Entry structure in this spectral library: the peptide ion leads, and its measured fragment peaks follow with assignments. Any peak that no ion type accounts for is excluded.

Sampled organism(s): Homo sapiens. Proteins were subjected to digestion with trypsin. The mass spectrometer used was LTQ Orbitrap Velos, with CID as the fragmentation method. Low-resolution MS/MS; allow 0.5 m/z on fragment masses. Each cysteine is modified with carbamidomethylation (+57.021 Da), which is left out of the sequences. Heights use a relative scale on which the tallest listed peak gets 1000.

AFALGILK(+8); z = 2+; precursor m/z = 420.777
```
1. 120.06 42 imm(F)
2. 155.15 21 y1
3. 191.07 274 a2
4. 201.11 22 b2-18
5. 219.09 257 b2
6. 290.20 134 b3
7. 385.39 160 y7^2
8. 403.25 23 b4
9. 438.31 148 y4
10. 439.38 33 y4 iso1
11. 551.35 220 y5
12. 552.31 42 y5 iso1
13. 573.34 26 b6
14. 622.39 1000 y6
15. 623.35 239 y6 iso1
```
Chance of being right: 99%

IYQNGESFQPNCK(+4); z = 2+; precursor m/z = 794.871
```
1. 311.21 49 y2
2. 425.23 58 y3
3. 504.15 76 y4-18
4. 505.20 87 y4-17
5. 519.20 69 b4
6. 522.19 1000 y4
7. 523.20 244 y4 iso1
8. 632.33 121 y5-18
9. 633.27 236 y5-17
10. 634.29 81 y5-17 iso1
11. 647.87 366 y11-18^2
12. 650.17 48 y5
13. 688.29 46 b6-17
14. 705.28 37 b6
15. 738.37 98 y12^2
16. 884.41 275 y7
17. 885.41 202 y7 iso1
18. 921.37 52 b8-18
19. 922.32 62 b8-17
20. 923.37 40 b8-17 iso1
21. 939.42 68 b8
22. 1013.46 59 y8
23. 1049.44 122 b9-18
24. 1050.42 197 b9-17
25. 1051.35 78 b9-17 iso1
26. 1067.39 295 b9
27. 1068.41 126 b9 iso1
28. 1070.41 191 y9
29. 1071.50 63 y9 iso1
30. 1167.42 45 y10-17
31. 1184.47 232 y10
32. 1185.44 116 y10 iso1
33. 1312.59 79 y11
34. 1313.58 50 y11 iso1
```
Chance of being right: 99%

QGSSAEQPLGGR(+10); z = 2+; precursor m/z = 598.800
```
1. 299.20 101 y3
2. 414.17 77 b5-17
3. 509.23 1000 y5
4. 510.24 281 y5 iso1
5. 542.18 180 b6-18
6. 543.15 223 b6-17
7. 560.06 125 b6
8. 637.28 367 y6
9. 638.28 159 y6 iso1
10. 670.24 82 b7-18
11. 671.19 89 b7-17
12. 766.33 232 y7
13. 837.35 284 y8
14. 838.36 147 y8 iso1
15. 924.32 127 y9
16. 1011.42 148 y10
```
Chance of being right: 99%